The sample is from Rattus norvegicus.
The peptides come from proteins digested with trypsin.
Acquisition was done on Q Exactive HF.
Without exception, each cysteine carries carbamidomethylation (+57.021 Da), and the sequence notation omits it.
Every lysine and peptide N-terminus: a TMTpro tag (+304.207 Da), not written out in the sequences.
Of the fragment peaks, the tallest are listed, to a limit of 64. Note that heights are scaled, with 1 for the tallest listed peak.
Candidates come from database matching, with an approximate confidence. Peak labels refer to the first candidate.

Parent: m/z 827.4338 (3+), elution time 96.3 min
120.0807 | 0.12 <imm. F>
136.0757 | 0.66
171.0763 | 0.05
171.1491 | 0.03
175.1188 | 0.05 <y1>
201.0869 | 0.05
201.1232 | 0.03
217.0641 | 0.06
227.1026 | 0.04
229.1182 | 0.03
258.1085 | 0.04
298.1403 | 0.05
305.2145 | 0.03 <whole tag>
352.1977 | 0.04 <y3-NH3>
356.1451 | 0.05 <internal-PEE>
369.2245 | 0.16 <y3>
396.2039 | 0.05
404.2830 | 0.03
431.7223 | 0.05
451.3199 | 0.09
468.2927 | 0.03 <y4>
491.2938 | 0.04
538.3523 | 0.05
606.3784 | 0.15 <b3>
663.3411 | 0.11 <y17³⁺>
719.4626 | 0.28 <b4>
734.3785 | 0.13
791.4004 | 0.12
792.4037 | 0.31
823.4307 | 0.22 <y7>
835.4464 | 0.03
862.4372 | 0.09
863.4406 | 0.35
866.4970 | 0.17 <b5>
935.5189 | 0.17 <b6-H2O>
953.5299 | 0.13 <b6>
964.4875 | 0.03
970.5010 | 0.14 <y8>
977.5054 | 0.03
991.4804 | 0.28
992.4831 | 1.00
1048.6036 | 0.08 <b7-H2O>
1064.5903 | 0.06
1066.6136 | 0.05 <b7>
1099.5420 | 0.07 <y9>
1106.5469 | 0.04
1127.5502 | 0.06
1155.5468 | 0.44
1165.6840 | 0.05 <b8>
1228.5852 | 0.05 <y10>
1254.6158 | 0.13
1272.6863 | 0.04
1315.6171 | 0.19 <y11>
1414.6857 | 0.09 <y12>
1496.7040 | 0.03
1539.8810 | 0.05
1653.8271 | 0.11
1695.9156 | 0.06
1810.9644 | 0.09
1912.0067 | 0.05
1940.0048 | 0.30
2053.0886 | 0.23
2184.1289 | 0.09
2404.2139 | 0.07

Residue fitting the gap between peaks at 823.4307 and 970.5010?
Gap 147.0703: phenylalanine (F), residue mass 147.0684.

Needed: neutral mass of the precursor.
In daltons, 2479.280, from (m/z − 1.00728) × 3.

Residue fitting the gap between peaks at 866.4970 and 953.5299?
A residue mass of 87.0320, that of serine (S), matches the observed gap of 87.0329.

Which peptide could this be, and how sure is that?
TSLIM[+15.9949]SLVSEEFPEEVPPR, almost certain